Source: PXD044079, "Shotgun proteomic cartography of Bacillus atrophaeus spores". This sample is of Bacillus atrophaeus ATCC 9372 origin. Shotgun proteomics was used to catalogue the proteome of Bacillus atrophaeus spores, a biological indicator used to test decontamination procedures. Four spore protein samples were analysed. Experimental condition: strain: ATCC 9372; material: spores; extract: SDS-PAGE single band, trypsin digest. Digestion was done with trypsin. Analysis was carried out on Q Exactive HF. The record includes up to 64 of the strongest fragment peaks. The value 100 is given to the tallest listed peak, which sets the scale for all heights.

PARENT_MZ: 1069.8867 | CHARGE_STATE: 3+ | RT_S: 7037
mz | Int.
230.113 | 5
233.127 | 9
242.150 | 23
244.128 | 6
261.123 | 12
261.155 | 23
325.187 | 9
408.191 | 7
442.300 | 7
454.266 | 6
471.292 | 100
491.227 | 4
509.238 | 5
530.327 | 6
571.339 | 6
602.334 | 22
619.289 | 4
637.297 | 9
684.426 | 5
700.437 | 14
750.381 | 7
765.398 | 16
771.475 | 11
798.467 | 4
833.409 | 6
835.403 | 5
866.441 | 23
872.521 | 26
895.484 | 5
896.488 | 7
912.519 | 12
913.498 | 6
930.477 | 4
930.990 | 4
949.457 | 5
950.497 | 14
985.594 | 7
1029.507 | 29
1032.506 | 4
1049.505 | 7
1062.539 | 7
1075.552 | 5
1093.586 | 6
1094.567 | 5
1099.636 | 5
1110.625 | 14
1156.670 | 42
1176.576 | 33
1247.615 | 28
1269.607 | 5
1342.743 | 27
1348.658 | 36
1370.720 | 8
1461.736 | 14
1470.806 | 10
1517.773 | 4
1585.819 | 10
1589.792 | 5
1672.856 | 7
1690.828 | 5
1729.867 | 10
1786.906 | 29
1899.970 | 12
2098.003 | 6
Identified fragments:
y2+	261.155
y4+	471.292
y5+	602.334
y6+	765.398
y7+	866.441
y8+	1029.507
y9+	1176.576
y10+	1247.615
y11+	1348.658
y12+	1461.736
y13+	1589.792
y14+	1690.828
y17+	2098.003
y17++	1049.505
b4+	442.300
b5+	571.339
b6+	684.426
b7+	798.467
b8+	912.519
b10+	1110.625
b12+	1370.720
b13+	1517.773
y2-NH3+	244.128
y4-NH3+	454.266
y14-H2O+	1672.856
b8-NH3+	895.484
b10-NH3+	1093.586
b15-NH3+	1729.867
internal TQ	230.113
internal PY-CO	233.127
internal QL	242.150
internal PY	261.123
internal PIN	325.187
internal PYF	408.191
internal TPYF	509.238
internal PYFTQ	637.297
internal PYFTQL	750.381
Ranking: {"TLKVELNNPTPYFTQLTAFYTYMPINK": "99%"}
Modified residues: none
Calculated monoisotopic mass: 3206.6362 Da
Explained intensity: 65%
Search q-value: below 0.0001
Protein: Oligopeptide ABC transporter (Binding lipoprotein) (BATR1942_03350, A0ABM5LUU7)
Organism: Bacillus atrophaeus
Precursor neutral mass: 3206.638 Da